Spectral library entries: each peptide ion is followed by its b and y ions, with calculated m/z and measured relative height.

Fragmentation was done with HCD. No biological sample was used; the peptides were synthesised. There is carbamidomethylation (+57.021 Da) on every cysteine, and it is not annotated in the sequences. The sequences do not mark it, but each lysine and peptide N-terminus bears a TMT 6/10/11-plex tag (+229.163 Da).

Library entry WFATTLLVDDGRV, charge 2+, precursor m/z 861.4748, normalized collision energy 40
331.209 <1000> y(3)+
416.250 <560> b(1)+
446.236 <530> y(4)+
561.263 <80> y(5)+
563.318 <320> b(2)+
634.355 <260> b(3)+
735.403 <180> b(4)+
773.415 <90> y(7)+
836.450 <290> b(5)+
949.534 <130> b(6)+
987.547 <70> y(9)+
1062.619 <90> b(7)+
1088.595 <130> y(10)+
1159.632 <90> y(11)+
1306.700 <150> y(12)+

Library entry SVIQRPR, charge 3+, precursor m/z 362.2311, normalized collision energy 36
136.589 <20> y(2)++
175.119 <450> y(1)+
214.640 <20> y(3)++
272.172 <440> y(2)+
278.669 <30> y(4)++
317.202 <610> b(1)+
335.211 <90> y(5)++
384.746 <110> y(6)++
407.261 <40> b(5)++
416.271 <1000> b(2)+
529.355 <230> b(3)+
556.331 <90> y(4)+
657.413 <30> b(4)+
669.415 <70> y(5)+
768.484 <30> y(6)+

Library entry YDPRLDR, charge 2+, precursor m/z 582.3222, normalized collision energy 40
175.119 <360> y(1)+
290.146 <10> y(2)+
328.696 <140> y(5)++
393.234 <90> b(1)+
403.230 <20> y(3)+
495.266 <20> b(6)++
508.260 <1000> b(2)+
605.313 <10> b(3)+
656.384 <70> y(5)+
989.525 <60> b(6)+